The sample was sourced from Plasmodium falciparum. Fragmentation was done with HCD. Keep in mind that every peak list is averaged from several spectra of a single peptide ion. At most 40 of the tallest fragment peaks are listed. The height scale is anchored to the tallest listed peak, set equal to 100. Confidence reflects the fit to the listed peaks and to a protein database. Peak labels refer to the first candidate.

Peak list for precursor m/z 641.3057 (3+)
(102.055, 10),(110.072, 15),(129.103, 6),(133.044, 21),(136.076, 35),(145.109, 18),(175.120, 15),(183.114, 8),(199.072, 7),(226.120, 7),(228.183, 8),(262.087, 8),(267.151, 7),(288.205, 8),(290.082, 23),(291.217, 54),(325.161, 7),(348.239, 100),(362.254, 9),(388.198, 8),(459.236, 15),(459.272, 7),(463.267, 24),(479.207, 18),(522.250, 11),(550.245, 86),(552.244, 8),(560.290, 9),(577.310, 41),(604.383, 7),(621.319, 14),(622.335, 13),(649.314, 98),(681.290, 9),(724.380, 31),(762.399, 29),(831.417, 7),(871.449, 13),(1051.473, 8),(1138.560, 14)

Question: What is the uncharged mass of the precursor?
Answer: In daltons, 1920.895, from (m/z − 1.00728) × 3.

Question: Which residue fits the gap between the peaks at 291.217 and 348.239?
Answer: The residue matching the gap of 57.022 is glycine (G), residue mass 57.021.

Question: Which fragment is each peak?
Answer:
* 348.239 = y2
* 649.314 = b5
* 550.245 = b4
* 291.217 = y1
* 577.310 = y4
* 724.380 = y5
* 762.399 = b6
* 463.267 = y3
* 290.082 = int. C(cam)E
* 133.044 = imm C(cam)
* 145.109 = tag ion
* 479.207 = b3
* 621.319 = a5
* 871.449 = y6
* 522.250 = a4
* 102.055 = imm E
* 262.087 = int. C(cam)E-CO
* 1051.473 = b8

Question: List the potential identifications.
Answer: {"(itraq4)-SSC(cam)AVIC(cam)EFFNDGK(itraq4)": "very high"}

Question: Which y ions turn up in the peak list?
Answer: y1, y2, y3, y4, y5 and y6.

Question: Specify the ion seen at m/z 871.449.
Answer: The ion observed at m/z 871.449 is y6. It represents the last 6 residues (FFNDGK), charge 1+.